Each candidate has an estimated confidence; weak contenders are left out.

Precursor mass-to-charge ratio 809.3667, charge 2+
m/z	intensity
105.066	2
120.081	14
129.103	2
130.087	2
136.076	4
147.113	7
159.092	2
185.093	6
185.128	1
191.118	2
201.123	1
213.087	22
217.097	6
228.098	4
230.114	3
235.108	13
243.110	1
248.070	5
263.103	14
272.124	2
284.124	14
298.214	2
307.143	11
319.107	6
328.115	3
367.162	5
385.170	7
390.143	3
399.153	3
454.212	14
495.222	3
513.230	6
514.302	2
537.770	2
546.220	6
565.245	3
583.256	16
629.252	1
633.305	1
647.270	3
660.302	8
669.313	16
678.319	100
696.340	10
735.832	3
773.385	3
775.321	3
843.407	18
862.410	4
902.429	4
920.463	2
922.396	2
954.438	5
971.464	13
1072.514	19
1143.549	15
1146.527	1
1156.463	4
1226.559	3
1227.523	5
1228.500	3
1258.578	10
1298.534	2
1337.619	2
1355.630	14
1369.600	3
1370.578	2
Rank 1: FDPDATQFIEFC(cam)K (very high)
Formula: C74H104N16O23S; Theoretical neutral mass: 1616.7181 Da; Intensity explained: 82%; Bond coverage: 12 of 12; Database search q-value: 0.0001; Neutral mass: 1616.719 Da
Annotated peaks: 678.319 y11^2+; 213.087 internal DP; 1072.514 y8; 843.407 y6; 583.256 y4; 669.313 y11-H2O^2+; 1143.549 y9; 120.081 imm(F); 1355.630 y11; 284.124 internal PDA; 454.212 y3; 263.103 b2; 971.464 y7; 235.108 a2; 307.143 y2; 696.340 y5; 1258.578 y10; 660.302 internal PDATQF; 147.113 y1; 385.170 internal PDAT; 513.230 internal PDATQ; 185.093 internal DP-CO; 546.220 b5; 954.438 y7-NH3; 647.270 b6; 399.153 internal DPDA; 735.832 y12^2+; 775.321 b7; 565.245 y4-H2O; 230.114 internal TQ; 328.115 internal DPD; 130.087 y1-NH3; 129.103 y1-H2O; 922.396 b8; 1337.619 y11-H2O; 629.252 b6-H2O

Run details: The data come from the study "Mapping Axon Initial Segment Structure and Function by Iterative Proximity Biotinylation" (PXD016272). Sample species: Rattus norvegicus. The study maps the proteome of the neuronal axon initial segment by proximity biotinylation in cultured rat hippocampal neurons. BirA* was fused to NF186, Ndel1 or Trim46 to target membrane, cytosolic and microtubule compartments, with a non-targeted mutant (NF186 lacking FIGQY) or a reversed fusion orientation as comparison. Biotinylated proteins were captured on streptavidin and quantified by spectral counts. Experimental condition: strain: Sprague-Dawley; material: primary hippocampal neurons; extract: streptavidin pull-down of biotinylated proteins. Proteolysis: trypsin. Fragmentation = HCD.